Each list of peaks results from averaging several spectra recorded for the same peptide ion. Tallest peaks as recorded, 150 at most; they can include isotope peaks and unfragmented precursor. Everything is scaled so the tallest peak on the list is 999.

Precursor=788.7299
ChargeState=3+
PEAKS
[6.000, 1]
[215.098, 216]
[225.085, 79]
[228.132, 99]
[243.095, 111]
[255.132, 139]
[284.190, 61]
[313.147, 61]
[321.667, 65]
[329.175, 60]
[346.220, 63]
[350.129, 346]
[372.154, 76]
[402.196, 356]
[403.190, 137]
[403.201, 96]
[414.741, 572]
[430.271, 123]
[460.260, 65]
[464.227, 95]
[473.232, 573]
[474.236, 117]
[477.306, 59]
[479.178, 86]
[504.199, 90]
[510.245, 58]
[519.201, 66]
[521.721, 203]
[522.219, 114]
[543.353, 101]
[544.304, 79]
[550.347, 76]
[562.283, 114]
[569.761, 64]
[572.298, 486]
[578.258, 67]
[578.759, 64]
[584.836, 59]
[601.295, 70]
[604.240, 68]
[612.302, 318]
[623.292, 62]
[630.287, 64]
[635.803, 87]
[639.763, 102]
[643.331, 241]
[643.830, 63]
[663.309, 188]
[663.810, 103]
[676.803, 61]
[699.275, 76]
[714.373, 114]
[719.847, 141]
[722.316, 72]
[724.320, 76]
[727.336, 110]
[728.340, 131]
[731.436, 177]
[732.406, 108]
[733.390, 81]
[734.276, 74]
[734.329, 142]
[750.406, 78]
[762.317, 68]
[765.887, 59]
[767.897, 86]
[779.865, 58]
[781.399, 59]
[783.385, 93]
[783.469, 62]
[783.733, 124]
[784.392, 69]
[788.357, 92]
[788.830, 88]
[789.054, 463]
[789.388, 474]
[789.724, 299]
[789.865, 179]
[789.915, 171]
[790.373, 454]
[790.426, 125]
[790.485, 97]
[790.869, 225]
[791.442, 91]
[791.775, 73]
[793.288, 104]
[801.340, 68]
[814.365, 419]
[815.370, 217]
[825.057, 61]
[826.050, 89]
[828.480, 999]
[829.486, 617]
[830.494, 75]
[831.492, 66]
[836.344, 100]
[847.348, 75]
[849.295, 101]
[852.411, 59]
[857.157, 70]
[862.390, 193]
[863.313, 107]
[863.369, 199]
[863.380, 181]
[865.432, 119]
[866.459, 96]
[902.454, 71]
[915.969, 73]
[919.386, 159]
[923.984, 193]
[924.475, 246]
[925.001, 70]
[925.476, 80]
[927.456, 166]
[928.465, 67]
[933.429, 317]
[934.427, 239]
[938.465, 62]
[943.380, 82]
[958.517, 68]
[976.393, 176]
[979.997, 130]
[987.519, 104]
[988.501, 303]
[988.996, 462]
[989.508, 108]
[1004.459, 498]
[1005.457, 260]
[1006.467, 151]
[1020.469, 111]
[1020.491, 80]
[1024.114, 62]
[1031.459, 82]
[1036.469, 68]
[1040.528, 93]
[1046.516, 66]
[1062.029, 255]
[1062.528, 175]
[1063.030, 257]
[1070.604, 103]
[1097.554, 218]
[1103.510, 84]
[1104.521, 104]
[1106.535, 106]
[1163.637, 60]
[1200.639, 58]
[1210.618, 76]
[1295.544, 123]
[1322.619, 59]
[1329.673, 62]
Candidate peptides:
  ADYVLC(cam)NTVEELEPSTIAALR - near certain, 99%
PTMs: carbamidomethylation on C6; Formula: C102H166N26O36S; Calculated mass: 2363.1679 Da; Explained intensity: 18%; Cleavages seen: 12 of 20; Order not shown by the fragments: A1-Y3, L12-E13, S15-T16, A18-R21
Identified fragments:
y8+: 828.480
y8+ isotope: 829.486
y8++: 414.741
b3+: 350.129
y7+: 731.436
b8-H2O+: 919.386
y4+: 430.271
b5+: 562.283
y13++: 714.373
y10+: 1070.604
y5+: 543.353
b7+: 836.344
y8+ 2nd isotope: 830.494
b6+: 722.316
y17++: 958.517
b9+: 1036.469
y8+ 3rd isotope: 831.492

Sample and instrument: Origin (species): Zea mays. Fragmentation technique: CID.